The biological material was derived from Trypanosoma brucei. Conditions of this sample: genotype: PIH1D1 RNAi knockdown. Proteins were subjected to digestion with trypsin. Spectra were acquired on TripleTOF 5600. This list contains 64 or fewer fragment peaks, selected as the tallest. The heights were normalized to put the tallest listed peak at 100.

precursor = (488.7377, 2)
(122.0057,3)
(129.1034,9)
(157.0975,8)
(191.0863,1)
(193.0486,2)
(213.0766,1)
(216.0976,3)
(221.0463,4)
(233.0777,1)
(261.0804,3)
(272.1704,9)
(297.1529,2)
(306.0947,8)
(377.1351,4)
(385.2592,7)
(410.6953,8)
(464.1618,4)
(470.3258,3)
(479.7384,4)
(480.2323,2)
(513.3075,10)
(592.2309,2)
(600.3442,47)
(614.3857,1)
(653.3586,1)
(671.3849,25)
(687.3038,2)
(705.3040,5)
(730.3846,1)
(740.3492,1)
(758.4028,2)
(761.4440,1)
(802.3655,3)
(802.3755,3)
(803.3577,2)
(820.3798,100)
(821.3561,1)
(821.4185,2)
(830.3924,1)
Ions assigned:
m/z 129.1034: a2
m/z 157.0975: b2
m/z 193.0486: int(C[Methylthio]A-CO)
m/z 216.0976: int(SQ)
m/z 221.0463: int(C[Methylthio]A)
m/z 272.1704: y2
m/z 306.0947: b3
m/z 377.1351: b4
m/z 385.2592: y3
m/z 410.6953: y7++
m/z 464.1618: b5
m/z 479.7384: precursor-H2O++
m/z 480.2323: precursor-NH3++
m/z 513.3075: y4
m/z 592.2309: b6
m/z 600.3442: y5
m/z 653.3586: y6-H2O
m/z 671.3849: y6
m/z 687.3038: b7-H2O
m/z 705.3040: b7
m/z 802.3655: b8
m/z 803.3577: y7-NH3
m/z 820.3798: y7
Sequence: GVC[Methylthio]ASQLPR
ID confidence: near certain
Runners-up: none in contention
Modified residues: methylthio (MMTS) blocking on C3
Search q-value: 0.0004
Protein: C3H1-type domain-containing protein (Tb07.13M20.790, Q57Y78)
Residues: 58-66
Organism: Trypanosoma brucei
Order not shown by the fragments: G1-V2